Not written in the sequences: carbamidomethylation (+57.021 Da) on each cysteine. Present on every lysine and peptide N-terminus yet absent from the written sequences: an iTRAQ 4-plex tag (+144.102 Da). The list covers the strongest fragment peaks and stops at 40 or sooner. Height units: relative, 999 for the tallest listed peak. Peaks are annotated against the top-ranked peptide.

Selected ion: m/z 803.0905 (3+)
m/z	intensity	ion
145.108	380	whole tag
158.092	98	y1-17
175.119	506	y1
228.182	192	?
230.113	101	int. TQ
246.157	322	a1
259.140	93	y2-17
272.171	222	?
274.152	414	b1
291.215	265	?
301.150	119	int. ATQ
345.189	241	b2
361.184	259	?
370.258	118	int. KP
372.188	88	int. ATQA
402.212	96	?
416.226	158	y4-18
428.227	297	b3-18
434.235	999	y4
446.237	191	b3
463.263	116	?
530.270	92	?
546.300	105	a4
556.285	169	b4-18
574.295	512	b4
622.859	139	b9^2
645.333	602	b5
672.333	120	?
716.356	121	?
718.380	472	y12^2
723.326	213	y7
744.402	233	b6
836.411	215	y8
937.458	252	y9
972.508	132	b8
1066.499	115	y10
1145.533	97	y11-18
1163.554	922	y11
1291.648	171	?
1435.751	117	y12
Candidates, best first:
1. EATQAVLDKPETLSSDASTR (near certain, 99%)
Chemical formula: C95[13C]6H171N27[15N]2O38
Error: +0.6 ppm
Matched intensity: 84%
Bond coverage: 14 of 19
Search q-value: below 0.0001
Source protein: Very long-chain specific acyl-CoA dehydrogenase, mitochondrial (Acadvl, P50544)
Location: 44-63
Species: Mus musculus
Residues whose order the peaks leave open: L7-D8, S14-D16, A17-T19

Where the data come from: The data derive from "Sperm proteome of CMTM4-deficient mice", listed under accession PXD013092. The origin of the sample is Mus musculus. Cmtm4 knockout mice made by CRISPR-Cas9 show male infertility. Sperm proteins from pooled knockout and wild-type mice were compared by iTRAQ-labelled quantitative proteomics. Recorded for this sample: material: sperm; itraq mix: Cmtm4 knockout and wild type. The digesting enzyme was trypsin. MS instrument: Q Exactive.